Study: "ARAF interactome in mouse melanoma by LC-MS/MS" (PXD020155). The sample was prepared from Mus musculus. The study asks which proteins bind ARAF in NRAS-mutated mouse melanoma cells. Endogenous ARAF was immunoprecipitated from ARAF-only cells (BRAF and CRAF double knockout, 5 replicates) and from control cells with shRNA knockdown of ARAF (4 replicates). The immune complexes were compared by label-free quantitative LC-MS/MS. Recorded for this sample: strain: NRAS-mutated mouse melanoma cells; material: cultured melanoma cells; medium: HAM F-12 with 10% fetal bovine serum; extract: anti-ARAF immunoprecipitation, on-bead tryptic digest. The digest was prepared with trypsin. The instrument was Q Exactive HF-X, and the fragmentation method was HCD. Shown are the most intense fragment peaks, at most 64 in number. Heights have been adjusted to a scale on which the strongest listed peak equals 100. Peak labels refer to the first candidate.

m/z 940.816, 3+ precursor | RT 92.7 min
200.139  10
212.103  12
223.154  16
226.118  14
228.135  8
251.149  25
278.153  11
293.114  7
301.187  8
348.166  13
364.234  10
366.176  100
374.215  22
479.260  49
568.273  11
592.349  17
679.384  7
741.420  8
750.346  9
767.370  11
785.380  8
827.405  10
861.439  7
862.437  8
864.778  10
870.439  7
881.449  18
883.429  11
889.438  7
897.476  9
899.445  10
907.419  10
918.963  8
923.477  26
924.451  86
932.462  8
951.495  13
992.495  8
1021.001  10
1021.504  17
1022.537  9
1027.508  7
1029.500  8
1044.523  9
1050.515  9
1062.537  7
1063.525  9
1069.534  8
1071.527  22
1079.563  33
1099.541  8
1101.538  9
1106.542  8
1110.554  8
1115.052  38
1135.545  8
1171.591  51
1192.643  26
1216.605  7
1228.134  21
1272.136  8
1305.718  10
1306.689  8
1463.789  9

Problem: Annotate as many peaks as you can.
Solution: 223.154: internal LH-CO | 251.149: internal LH | 278.153: y2 | 348.166: b3-H2O | 364.234: internal LHI | 366.176: b3 | 374.215: y3-NH3 | 479.260: b4 | 592.349: b5 | 679.384: b6 | 861.439: y16++ | 862.437: b16-H2O++ | 864.778: y24+++ | 918.963: y17++ | 951.495: y8 | 992.495: y18++ | 1021.001: y19++ | 1021.504: y19++ isotope | 1022.537: y9 | 1062.537: y10-NH3 | 1071.527: y20++ | 1079.563: y10 | 1099.541: b10 | 1106.542: b21++ | 1115.052: y21++ | 1171.591: y22++ | 1192.643: y11 | 1228.134: y23++ | 1272.136: b24++ | 1305.718: y12 | 1463.789: y14

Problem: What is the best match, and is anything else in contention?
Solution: DLHIISTGFDEESAILGAGREFALMK
Conf.: confident